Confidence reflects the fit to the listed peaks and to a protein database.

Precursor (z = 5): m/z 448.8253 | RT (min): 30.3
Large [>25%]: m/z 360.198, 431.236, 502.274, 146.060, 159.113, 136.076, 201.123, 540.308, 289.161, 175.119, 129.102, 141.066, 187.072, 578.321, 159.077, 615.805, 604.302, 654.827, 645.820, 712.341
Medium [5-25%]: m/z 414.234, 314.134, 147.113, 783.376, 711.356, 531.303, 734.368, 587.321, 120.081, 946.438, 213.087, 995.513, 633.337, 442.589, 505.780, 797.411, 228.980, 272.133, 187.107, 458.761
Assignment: ADIGSLAGHHVVHPDTMAAANR
Probability correct: 90%
PTMs: none | Chemical formula: C94H150N32O30S | Calculated monoisotopic mass: 2239.0916 Da | Precursor error: -0.7 ppm | Cleavages seen: 8 of 21 | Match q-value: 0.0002 | Observed mass: 2239.090 Da | Order not shown by the fragments: A1-D2, I3-H13, P14-D15, T16-M17
Fragment ions: 360.198 -> y3, 431.236 -> y4, 502.274 -> y5, 289.161 -> y2, 175.119 -> y1, 187.072 -> b2, 159.077 -> a2, 314.134 -> internal-PDT, 734.368 -> y7, 946.438 -> y9, 272.133 -> y2-NH3

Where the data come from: Conditions of this sample: organism: Metallosphaera javensis; material: whole cells; treatment: none (host monoculture). Proteins were subjected to digestion with trypsin. Run on Orbitrap Exploris 480, fragmented with HCD.